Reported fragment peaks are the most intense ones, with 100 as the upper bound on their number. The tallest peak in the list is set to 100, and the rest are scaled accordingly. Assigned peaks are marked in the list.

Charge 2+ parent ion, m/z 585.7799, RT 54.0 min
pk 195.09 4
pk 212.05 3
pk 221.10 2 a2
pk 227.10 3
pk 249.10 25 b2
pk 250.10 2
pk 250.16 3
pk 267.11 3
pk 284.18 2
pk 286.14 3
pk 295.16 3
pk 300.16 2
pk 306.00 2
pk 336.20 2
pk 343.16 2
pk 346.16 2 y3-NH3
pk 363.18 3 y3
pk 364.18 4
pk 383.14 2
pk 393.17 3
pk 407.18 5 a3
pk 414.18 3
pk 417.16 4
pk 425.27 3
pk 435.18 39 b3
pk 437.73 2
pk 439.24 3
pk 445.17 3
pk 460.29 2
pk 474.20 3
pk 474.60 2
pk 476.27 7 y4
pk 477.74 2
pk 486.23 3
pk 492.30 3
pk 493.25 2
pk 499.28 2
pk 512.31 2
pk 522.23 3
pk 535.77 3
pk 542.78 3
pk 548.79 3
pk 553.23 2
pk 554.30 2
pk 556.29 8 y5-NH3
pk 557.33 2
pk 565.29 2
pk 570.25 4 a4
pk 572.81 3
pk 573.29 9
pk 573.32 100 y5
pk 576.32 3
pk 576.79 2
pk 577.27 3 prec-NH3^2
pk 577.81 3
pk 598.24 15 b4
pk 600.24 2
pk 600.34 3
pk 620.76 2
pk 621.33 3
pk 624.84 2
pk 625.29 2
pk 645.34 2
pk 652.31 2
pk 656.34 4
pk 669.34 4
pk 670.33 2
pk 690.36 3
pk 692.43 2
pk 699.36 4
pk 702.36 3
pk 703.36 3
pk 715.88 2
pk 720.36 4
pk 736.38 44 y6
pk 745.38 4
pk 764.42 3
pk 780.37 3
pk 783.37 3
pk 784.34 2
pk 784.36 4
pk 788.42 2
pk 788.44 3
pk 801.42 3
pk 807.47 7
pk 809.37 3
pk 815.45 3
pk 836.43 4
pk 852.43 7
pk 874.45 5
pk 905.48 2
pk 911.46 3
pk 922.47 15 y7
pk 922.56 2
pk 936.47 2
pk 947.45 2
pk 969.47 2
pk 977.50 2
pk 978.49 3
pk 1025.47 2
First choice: (-17.03)-QHWYPLMGR [confident, 99%]
PTMs: cyclisation to pyroglutamate on the N-terminus
Elemental formula: C55H75N15O12S
Intensity explained: 52%
Cleavages seen: 5 of 8
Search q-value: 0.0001
Neutral mass: 1169.545 Da

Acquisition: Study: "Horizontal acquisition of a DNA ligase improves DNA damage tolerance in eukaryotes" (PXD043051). The sample was prepared from Adineta vaga. The peptides result from digestion with trypsin. Spectra were acquired on timsTOF Pro.